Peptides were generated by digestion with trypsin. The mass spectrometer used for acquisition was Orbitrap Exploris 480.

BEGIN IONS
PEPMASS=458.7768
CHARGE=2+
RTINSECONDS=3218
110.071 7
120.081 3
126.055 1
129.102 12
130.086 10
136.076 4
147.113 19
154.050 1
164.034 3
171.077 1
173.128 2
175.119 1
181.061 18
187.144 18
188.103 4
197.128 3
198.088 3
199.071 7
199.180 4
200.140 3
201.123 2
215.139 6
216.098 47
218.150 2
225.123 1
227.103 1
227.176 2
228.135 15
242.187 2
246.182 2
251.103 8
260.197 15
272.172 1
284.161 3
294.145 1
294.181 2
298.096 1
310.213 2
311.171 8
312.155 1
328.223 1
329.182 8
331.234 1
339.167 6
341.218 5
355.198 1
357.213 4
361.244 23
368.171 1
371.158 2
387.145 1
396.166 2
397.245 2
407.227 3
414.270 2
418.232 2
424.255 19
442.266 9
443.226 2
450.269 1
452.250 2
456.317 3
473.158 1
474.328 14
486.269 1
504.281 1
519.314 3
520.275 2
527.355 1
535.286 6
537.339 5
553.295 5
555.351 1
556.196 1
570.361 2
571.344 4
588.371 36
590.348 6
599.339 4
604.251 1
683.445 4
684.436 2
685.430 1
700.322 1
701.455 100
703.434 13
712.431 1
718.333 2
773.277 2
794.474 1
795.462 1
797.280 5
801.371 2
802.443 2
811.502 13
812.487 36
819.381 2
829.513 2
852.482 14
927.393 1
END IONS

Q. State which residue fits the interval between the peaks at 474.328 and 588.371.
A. A residue mass of 114.043, that of asparagine (N), matches the observed gap of 114.043.

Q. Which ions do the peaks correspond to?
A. y(1)-H2O+ 129.102; y(1)-NH3+ 130.086; y(1)+ 147.113; internal LT-CO 187.144; a(2)+ 188.103; internal LT-H2O 197.128; b(2)-H2O+ 198.088; b(2)-NH3+ 199.071; internal LN-CO 200.140; internal LT 215.139; b(2)+ 216.098; internal LN 228.135; y(2)-H2O+ 242.187; y(2)+ 260.197; internal LTL-H2O 310.213; b(3)-H2O+ 311.171; b(3)-NH3+ 312.155; internal LTL 328.223; b(3)+ 329.182; internal LNL 341.218; y(3)+ 361.244; internal LNLT 442.266; b(4)+ 443.226; y(4)-H2O+ 456.317; y(4)+ 474.328; y(5)-H2O+ 570.361; y(5)-NH3+ 571.344; y(5)+ 588.371; y(6)-H2O+ 683.445; y(6)+ 701.455; y(7)-H2O+ 811.502; y(7)-NH3+ 812.487; y(7)+ 829.513

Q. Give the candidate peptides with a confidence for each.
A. {"SQLNLTLK": "99%"}

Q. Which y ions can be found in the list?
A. y1, y2, y3, y4, y5, y6 and y7.

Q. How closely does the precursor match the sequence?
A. Since the calculated m/z is 458.7767, the error works out to +0.1 ppm.

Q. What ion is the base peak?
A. m/z 701.455: y(6)+, the last 6 residues (LNLTLK), charge 1+.

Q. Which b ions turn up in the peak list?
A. b2, b3 and b4.